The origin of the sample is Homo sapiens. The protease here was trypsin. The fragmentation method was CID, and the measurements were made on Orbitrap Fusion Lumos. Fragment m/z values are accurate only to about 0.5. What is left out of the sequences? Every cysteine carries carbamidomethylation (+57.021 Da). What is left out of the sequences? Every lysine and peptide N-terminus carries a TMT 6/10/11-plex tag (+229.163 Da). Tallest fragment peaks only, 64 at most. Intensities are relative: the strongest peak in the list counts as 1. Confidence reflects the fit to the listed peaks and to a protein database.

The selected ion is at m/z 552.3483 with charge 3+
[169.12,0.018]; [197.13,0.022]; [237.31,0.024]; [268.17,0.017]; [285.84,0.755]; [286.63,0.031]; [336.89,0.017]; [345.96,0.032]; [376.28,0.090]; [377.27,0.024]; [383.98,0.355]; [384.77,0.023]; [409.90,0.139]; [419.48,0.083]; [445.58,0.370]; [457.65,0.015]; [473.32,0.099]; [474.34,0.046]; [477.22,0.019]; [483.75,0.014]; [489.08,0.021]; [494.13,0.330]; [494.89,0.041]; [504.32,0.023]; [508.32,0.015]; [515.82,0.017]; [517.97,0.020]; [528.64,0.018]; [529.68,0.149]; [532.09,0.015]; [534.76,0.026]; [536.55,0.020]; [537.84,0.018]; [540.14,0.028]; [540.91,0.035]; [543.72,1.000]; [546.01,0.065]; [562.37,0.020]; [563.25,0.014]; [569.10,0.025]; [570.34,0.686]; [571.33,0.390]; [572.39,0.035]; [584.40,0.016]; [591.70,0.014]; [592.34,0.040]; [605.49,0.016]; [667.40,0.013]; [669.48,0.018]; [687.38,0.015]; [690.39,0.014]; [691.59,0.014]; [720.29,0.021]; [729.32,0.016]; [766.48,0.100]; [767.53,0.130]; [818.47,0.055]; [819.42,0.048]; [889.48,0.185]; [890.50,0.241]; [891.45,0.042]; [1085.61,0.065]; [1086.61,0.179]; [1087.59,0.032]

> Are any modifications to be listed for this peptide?
No, nothing to report.

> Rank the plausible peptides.
LFSLQAPVPPK (0.99)

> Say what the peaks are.
  237.31 y2 2+
  285.84 y3 2+
  376.28 y1
  377.27 y1 13C
  383.98 y5 2+
  409.90 b5 2+
  419.48 y6 2+
  445.58 b6 2+
  473.32 y2
  494.13 b7 2+
  543.72 b8 2+
  570.34 y3
  766.48 y5
  818.47 b5
  889.48 b6
  1085.61 b8

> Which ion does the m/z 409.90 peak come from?
For m/z 409.90, the assignment is b5 2+: the first 5 residues (LFSLQ), charge 2+.

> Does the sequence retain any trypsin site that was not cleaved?
No missed sites.

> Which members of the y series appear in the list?
y1, y2, y3, y5 and y6.